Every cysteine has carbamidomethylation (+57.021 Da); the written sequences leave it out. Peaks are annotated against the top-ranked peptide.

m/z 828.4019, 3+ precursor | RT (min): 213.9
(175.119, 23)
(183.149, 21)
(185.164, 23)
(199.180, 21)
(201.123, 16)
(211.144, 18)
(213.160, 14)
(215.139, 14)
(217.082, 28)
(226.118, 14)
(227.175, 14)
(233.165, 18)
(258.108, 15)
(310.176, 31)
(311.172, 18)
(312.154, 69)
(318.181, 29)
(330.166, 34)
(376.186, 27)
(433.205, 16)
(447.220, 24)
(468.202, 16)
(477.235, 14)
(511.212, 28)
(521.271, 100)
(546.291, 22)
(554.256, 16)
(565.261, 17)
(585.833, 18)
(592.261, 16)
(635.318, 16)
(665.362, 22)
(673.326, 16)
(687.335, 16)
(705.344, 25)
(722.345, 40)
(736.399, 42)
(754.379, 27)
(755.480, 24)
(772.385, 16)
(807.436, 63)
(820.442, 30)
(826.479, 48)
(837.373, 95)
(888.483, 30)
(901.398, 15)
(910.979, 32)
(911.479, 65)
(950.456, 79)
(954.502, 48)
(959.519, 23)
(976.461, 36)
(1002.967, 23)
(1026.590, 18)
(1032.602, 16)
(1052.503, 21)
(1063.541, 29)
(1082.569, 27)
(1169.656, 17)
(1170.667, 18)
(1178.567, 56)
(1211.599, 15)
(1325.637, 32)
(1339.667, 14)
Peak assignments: 310.176 -> y2 | 665.362 -> y6 | 736.399 -> y7 | 807.436 -> y8 | 954.502 -> y9 | 1082.569 -> y10 | 1211.599 -> y11 | 1339.667 -> y13 | 754.379 -> y15++ | 213.160 -> b2 | 546.291 -> b5 | 976.461 -> b9 | 185.164 -> a2 | 226.118 -> PAG internal | 258.108 -> GAE internal | 433.205 -> VDAF internal | 554.256 -> PAGAEQ internal
Proposed peptide: LVDAFSDLDPAGAEQFAANAAVYK 90%
PTMs: none
Calculated monoisotopic mass: 2482.2016 Da
Precursor mass error: -7.1 ppm
Explained intensity: 24%
Bond coverage: 11 of 23
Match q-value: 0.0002
Residues whose order the peaks leave open: L1-V2, D3-F5, S6-D9, P10-A11, G12-A13, N19-V22, Y23-K24

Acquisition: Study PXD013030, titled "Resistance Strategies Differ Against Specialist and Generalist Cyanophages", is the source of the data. The sample: organism: Synechococcus; treatment: uninfected. Digestion enzyme: trypsin. Instrument used: Q Exactive. Fragmentation used: HCD.